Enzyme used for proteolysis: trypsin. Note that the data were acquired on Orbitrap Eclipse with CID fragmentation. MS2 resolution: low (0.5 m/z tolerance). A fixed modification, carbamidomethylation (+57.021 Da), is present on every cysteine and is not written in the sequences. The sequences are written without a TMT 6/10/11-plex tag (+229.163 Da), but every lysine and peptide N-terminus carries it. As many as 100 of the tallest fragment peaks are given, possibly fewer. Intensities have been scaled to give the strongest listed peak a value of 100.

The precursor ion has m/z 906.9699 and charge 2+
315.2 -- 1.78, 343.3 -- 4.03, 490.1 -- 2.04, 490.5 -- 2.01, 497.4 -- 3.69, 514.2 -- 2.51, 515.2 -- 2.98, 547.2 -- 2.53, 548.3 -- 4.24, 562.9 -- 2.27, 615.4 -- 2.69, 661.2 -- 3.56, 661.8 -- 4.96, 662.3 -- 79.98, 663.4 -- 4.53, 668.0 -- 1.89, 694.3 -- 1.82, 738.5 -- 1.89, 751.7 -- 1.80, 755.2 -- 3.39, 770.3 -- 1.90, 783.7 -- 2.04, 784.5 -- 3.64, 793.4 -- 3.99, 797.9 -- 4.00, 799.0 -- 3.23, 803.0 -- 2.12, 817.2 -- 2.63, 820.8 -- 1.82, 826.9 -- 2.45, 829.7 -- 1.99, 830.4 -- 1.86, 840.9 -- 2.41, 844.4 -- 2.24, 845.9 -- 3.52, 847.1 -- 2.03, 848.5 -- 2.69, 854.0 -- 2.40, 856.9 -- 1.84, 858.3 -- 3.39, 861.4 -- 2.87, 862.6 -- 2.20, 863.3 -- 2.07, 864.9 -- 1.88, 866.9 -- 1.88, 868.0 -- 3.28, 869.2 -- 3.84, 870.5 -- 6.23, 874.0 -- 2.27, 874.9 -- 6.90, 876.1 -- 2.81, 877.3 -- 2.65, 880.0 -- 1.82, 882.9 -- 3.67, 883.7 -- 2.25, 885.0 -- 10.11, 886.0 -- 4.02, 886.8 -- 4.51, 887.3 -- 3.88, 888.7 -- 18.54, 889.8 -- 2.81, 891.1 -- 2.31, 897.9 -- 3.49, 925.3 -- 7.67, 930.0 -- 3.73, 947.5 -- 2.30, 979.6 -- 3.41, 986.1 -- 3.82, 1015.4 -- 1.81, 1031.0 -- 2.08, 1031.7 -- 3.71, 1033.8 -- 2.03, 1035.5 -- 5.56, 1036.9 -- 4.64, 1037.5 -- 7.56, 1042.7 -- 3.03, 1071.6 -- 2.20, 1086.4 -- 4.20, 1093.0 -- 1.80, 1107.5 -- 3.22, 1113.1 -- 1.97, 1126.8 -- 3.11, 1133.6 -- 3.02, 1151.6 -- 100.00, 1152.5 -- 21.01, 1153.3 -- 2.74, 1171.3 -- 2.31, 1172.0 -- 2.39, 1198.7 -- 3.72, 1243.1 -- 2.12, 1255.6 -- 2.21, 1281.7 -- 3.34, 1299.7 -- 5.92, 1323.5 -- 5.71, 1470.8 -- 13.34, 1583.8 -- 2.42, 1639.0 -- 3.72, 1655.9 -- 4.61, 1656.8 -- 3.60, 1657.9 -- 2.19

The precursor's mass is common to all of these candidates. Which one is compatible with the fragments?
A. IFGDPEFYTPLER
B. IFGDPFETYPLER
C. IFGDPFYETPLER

Answer: A (IFGDPEFYTPLER).

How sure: 99%
Interpreted peaks: 514.2 = y_4, 615.4 = y_5, 1151.6 = y_9, 1323.5 = y_11, 1470.8 = y_12, 343.3 = b_1, 662.3 = b_4, 888.7 = b_6, 1035.5 = b_7, 1198.7 = b_8, 1299.7 = b_9, 1639.0 = b_12, 497.4 = y_4-NH3, 1037.5 = y_8-NH3, 1133.6 = y_9-H2O, 870.5 = b_6-H2O, 1281.7 = b_9-H2O, 315.2 = a_1, 663.4 = b_4 iso1, 889.8 = b_6 iso1, 1152.5 = y_9 iso1